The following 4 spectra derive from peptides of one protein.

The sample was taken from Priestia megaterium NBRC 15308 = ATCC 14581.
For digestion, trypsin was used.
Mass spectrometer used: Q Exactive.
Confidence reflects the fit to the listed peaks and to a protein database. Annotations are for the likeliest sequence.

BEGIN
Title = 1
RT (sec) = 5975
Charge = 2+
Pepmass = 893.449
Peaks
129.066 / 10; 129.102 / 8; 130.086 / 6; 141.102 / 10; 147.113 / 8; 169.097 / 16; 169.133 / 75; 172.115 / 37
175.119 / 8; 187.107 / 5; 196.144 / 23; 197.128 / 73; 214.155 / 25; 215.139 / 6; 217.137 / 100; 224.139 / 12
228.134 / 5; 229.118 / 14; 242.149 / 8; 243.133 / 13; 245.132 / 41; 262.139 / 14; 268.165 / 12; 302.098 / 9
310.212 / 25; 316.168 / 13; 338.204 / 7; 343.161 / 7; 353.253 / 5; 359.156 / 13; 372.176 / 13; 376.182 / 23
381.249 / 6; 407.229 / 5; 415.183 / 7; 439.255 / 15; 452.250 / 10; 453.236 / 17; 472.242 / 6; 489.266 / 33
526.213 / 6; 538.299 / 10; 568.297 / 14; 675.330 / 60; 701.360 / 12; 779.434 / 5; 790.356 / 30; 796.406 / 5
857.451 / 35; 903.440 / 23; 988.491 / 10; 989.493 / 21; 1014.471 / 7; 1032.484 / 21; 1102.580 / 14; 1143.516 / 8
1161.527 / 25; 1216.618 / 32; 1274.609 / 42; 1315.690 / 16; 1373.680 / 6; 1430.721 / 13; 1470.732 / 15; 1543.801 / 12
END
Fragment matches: 129.102 = y1-H2O+, 130.086 = y1-NH3+, 141.102 = int. AP-CO, 147.113 = y1+, 169.097 = int. AP, 169.133 = int. PV-CO, 197.128 = int. PV, 215.139 = int. LE-CO, 217.137 = a2+, 228.134 = int. LN, 229.118 = int. ID, 243.133 = int. LE, 245.132 = b2+, 262.139 = y2+, 268.165 = int. APV, 302.098 = int. DGE, 310.212 = int. PVL, 316.168 = b3+, 343.161 = int. LND, 359.156 = y3-NH3+, 372.176 = int. LEE, 376.182 = y3+, 381.249 = int. IAPV, 415.183 = int. EIDG, 439.255 = int. PVLE, 472.242 = y4-NH3+, 489.266 = y4+, 568.297 = int. PVLEE, 675.330 = y6+, 790.356 = y7+, 903.440 = y8+, 1014.471 = y9-H2O+, 1032.484 = y9+, 1143.516 = y10-H2O+, 1161.527 = y10+, 1274.609 = y11+, 1373.680 = y12+, 1470.732 = y13+
Proposed peptide: MIAPVLEEIDGELNDK (0.99)

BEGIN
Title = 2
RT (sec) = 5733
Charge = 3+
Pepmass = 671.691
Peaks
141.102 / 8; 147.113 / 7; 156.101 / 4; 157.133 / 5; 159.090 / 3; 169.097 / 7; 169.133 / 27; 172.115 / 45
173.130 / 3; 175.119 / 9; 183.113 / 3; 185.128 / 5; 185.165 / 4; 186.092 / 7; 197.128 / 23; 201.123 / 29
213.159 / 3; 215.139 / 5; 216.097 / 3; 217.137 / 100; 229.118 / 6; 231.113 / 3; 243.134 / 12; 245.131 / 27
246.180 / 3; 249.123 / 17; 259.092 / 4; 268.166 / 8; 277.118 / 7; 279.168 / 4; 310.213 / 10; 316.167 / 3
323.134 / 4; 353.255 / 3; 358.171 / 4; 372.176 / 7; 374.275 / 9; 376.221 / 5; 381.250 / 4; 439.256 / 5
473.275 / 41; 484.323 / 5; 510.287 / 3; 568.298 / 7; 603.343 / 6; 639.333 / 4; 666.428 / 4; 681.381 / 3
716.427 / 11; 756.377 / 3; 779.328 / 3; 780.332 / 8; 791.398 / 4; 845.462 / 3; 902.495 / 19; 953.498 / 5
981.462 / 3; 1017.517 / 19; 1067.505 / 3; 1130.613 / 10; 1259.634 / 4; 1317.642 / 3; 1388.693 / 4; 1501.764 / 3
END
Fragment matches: 147.113 = y1+, 217.137 = a2+, 245.131 = b2+, 246.180 = y2+, 268.166 = int. APV, 310.213 = int. PVL, 316.167 = b3+, 358.171 = int. NDK, 372.176 = int. LEE, 374.275 = y3+, 381.250 = int. IAPV, 439.256 = int. PVLE, 568.298 = int. PVLEE, 603.343 = y5+, 681.381 = int. PVLEEI, 716.427 = y6+, 845.462 = y7+, 902.495 = y8+, 1017.517 = y9+, 1130.613 = y10+, 1259.634 = y11+, 1388.693 = y12+, 1501.764 = y13+
Proposed peptide: MIAPVLEEIDGELNDKVK (0.99)

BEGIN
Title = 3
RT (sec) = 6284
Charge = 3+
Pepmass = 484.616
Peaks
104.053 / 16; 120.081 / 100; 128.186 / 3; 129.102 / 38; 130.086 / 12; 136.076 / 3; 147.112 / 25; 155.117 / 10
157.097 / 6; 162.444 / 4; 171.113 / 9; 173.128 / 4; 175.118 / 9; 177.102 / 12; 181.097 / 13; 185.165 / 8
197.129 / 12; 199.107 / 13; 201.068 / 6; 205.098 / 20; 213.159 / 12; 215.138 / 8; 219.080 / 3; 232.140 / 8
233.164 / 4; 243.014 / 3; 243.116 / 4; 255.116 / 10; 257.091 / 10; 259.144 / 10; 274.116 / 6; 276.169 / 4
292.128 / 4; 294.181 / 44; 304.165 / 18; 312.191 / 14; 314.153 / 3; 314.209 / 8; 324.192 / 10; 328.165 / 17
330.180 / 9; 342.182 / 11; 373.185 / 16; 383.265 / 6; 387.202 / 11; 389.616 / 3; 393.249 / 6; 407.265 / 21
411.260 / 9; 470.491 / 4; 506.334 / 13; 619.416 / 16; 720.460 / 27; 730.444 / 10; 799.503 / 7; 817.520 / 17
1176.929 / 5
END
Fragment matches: 104.053 = immonium M, 120.081 = immonium F, 129.102 = y1-H2O+, 130.086 = y1-NH3+, 147.112 = y1+, 157.097 = int. GV, 171.113 = int. PT-CO, 177.102 = a2+, 181.097 = int. PT-H2O, 185.165 = int. LV-CO, 197.129 = int. TL-H2O, 199.107 = int. PT, 201.068 = int. MS-H2O, 205.098 = b2+, 213.159 = int. LV, 215.138 = int. TL, 219.080 = int. MS, 276.169 = a3+, 294.181 = y2+, 304.165 = b3+, 312.191 = int. IPT, 314.209 = int. TLV, 407.265 = y3+, 411.260 = int. PTLV, 506.334 = y4+, 619.416 = y5+, 720.460 = y6+, 799.503 = y7-H2O+, 817.520 = y7+
Proposed peptide: FGVMSIPTLVLFK (0.99)

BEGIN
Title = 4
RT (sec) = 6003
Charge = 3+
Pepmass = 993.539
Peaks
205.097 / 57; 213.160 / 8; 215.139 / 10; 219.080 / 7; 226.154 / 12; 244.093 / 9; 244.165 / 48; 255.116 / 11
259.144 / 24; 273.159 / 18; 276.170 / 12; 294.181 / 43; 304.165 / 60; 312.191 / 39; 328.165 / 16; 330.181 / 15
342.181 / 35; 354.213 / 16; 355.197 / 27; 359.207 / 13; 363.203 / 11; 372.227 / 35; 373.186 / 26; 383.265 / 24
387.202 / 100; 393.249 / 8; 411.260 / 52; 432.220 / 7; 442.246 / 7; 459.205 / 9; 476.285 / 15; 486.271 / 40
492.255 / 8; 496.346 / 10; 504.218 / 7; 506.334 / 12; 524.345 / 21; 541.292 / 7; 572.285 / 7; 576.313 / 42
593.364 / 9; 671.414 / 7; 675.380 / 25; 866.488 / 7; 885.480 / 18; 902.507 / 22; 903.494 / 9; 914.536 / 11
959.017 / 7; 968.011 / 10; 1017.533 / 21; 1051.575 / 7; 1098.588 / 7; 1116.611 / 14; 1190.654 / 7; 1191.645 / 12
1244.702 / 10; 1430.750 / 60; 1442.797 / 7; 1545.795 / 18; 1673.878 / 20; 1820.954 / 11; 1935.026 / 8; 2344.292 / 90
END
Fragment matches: 205.097 = b2+, 213.160 = int. LV, 215.139 = int. TL, 219.080 = int. MS, 226.154 = y2-H2O+, 244.093 = int. DQ, 244.165 = y2+, 276.170 = a3+, 294.181 = int. IPT-H2O, 304.165 = b3+, 312.191 = int. IPT, 354.213 = y3-H2O+, 355.197 = y3-NH3+, 372.227 = y3+, 373.186 = int. FQP, 411.260 = int. PTLV, 524.345 = int. PTLVL, 576.313 = y5+, 671.414 = int. PTLVLF, 675.380 = y6+, 885.480 = y8-NH3+, 902.507 = y8+, 959.017 = y17-NH3++, 1017.533 = y9+, 1098.588 = y10-H2O+, 1116.611 = y10+, 1244.702 = y11+, 1430.750 = y13+, 1545.795 = y14+, 1673.878 = y15+, 1820.954 = y16+, 2344.292 = y21+
Proposed peptide: FGVMSIPTLVLFKDGEKVDQVVGFQPK (0.99)

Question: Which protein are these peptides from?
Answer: Thioredoxin (trxA, A0A0B6AGM2).

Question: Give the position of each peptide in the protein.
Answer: MIAPVLEEIDGELNDK (34-49), MIAPVLEEIDGELNDKVK (34-51), FGVMSIPTLVLFK (67-79), FGVMSIPTLVLFKDGEKVDQVVGFQPK (67-93).

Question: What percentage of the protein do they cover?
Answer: Coverage: 45 of 104 residues, 43%.